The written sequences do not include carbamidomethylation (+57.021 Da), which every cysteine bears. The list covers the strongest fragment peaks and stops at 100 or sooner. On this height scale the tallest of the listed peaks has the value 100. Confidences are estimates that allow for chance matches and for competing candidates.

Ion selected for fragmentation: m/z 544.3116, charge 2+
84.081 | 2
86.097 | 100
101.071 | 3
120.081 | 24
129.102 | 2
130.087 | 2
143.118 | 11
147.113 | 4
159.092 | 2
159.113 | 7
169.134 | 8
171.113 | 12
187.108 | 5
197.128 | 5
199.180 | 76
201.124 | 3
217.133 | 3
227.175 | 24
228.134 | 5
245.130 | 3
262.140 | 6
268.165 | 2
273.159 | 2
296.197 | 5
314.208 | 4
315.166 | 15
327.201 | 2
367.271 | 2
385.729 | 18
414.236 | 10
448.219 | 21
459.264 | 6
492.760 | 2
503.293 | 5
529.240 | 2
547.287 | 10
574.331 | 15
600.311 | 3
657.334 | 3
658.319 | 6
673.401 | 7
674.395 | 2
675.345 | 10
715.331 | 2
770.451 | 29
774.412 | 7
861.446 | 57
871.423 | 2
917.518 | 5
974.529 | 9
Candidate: LLSVQVWDK
ID confidence: firm, 99%
Modifications: none | Elemental formula: C51H82N12O14 | Calculated monoisotopic mass: 1086.6073 Da | Explained intensity: 70% | Bonds covered: 8 of 8 | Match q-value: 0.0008 | Protein: Ribosome-recycling factor (frr, A0A3G8M1L0) | Position in protein: 65-73 | Residues whose order the peaks leave open: none
Fragment assignments:
| m/z | ion |
|---|---|
| 84.08 | imm(K-NH3) |
| 86.10 | imm(L/I) |
| 101.07 | imm(Q) |
| 129.10 | y1-H2O+ |
| 130.09 | y1-NH3+ |
| 147.11 | y1+ |
| 159.09 | imm(W) |
| 159.11 | int SV-CO |
| 187.11 | int SV |
| 199.18 | a2+ |
| 201.12 | int LS |
| 227.18 | b2+ |
| 228.13 | int VQ |
| 262.14 | y2+ |
| 296.20 | b3-H2O+ |
| 314.21 | b3+ |
| 315.17 | int SVQ |
| 327.20 | int VQV |
| 414.24 | int SVQV |
| 448.22 | y3+ |
| 529.24 | int QVWD |
| 547.29 | y4+ |
| 657.33 | y5-H2O+ |
| 658.32 | y5-NH3+ |
| 675.35 | y5+ |
| 774.41 | y6+ |
| 861.45 | y7+ |
| 974.53 | y8+ |
Probably mixed in: AVFPVAGLGTR/2 at m/z 544.32, with b2+ 171.11, y5+ 503.29, y6+ 574.33, y7+ 673.40, y8+ 770.45, y9+ 917.52

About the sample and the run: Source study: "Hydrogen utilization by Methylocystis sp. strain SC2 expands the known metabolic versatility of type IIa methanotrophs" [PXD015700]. Sample source (organism): Methylocystis hydrogenophila. Conditions of this sample: strain: SC2; material: cells. Digested with trypsin. MS instrument: Q Exactive.